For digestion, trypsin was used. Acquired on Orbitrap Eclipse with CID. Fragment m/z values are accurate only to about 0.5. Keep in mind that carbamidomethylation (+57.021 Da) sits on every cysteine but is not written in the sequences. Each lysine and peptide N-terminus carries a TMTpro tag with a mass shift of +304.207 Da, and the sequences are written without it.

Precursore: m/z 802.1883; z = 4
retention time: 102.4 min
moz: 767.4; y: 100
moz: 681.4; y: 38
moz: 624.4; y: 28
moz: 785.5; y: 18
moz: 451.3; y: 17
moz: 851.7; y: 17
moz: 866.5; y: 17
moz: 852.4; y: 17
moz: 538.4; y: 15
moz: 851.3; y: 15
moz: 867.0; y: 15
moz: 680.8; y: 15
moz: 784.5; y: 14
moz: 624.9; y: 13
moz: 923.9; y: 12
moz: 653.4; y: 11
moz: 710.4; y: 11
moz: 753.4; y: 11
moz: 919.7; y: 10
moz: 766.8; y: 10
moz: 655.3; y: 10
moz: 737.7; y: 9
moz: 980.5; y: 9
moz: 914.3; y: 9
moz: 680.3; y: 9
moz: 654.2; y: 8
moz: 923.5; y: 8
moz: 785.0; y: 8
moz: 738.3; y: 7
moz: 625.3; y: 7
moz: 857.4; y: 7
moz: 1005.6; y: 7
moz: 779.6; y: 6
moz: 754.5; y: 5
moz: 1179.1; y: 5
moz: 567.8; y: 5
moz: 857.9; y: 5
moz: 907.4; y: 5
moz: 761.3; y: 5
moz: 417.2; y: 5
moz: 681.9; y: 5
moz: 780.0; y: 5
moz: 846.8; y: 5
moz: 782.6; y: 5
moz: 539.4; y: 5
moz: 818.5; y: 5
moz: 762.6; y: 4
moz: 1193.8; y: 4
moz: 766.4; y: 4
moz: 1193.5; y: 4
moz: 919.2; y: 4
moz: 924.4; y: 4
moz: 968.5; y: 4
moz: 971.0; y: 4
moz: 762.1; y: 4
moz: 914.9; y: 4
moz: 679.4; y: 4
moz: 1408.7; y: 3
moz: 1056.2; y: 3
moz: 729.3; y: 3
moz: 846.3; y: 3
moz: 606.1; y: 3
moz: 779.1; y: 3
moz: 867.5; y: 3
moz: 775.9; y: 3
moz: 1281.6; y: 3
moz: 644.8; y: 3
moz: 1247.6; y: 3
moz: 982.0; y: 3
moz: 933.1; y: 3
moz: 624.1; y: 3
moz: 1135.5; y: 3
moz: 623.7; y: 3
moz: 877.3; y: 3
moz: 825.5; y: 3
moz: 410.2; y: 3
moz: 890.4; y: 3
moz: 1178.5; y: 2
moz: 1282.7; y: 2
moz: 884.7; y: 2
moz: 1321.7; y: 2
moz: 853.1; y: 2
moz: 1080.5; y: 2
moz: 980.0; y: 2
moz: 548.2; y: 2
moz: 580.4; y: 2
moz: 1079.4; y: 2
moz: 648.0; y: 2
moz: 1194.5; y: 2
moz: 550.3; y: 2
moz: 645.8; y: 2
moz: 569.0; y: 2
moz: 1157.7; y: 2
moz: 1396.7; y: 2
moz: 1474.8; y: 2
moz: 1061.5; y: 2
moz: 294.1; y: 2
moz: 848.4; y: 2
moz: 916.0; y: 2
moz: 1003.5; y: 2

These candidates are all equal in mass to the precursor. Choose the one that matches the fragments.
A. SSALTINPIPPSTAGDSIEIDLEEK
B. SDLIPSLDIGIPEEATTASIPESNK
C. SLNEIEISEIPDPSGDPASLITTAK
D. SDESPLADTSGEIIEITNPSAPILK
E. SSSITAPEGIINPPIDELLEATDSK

SSSITAPEGIINPPIDELLEATDSK, labeled E.

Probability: 0.99
Peaks accounted for: b11^2 = 681.4 | b10^2 = 624.4 | y1 = 451.3 | y13^2 = 866.5 | y2 = 538.4 | y14^2 = 923.9 | y3 = 653.4 | y9^2 = 655.3 | y2 M+1 = 539.4 | b4 = 679.4 | b10 = 1247.6 | y5 = 825.5 | b12 = 1474.8